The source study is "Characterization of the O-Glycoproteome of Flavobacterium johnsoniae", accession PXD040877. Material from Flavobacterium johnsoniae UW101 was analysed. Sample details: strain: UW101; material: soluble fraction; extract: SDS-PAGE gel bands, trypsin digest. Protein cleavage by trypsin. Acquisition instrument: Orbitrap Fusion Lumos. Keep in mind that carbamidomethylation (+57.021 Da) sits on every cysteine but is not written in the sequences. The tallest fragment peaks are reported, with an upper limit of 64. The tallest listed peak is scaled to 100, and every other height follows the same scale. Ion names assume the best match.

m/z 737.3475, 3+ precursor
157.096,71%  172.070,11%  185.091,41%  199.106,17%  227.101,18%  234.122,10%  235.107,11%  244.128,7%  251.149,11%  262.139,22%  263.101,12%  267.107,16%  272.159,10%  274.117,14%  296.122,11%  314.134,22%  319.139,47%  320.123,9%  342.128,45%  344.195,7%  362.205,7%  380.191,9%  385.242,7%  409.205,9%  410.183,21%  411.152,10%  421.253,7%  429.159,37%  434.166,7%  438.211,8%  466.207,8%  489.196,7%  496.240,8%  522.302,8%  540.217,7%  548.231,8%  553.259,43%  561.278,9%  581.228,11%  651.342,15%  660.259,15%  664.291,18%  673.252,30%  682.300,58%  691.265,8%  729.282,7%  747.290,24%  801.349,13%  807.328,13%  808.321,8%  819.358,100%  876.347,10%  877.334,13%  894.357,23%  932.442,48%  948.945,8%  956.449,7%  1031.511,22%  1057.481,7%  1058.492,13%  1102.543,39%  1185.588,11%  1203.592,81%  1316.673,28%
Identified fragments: y2 +DK (262.139), y3 +F (409.205), y4 +S (496.240), y5 +G (553.259), y6 +E (682.300), y7 +H (819.358), y7++ (410.183), y8 +I (932.442), y9 +V (1031.511), y10 +A (1102.543), y11 +T (1203.592), y12 +I (1316.673), b2 +SP (185.091), b3 +E (314.134), b4 +D (429.159), b7 +FGN (747.290), b8 +F (894.357), y2-H2O (244.128), y6-H2O (664.291), y7-H2O (801.349), y11-H2O (1185.588), b3-H2O (296.122), b4-H2O (411.152), b7-H2O (729.282), b8-H2O (876.347), b8-NH3 (877.334), a2 (157.096), GN internal (172.070), PE-CO internal (199.106), PE internal (227.101), SF internal (235.107), IH internal (251.149), DF internal (263.101), HE internal (267.107), TAV internal (272.159), FGN internal (319.139), DFG internal (320.123), PED internal (342.128), FIT-H2O internal (344.195), FIT internal (362.205), IHE internal (380.191), ITAV internal (385.242), AVIH internal (421.253), DFGN internal (434.166), FGNF internal (466.207), PEDF internal (489.196), PEDFGN internal (660.259)
Leading candidate: SPEDFGNFITAVIHEGSFDK, 99%
Mods: none | Theoretical neutral mass: 2209.0328 Da | Share of listed intensity explained: 85% | Protein's organism: Flavobacterium johnsoniae | Termini: one end was not made by the enzyme | Order not fixed by the main ion series: S1-P2, F5-N7, D19-K20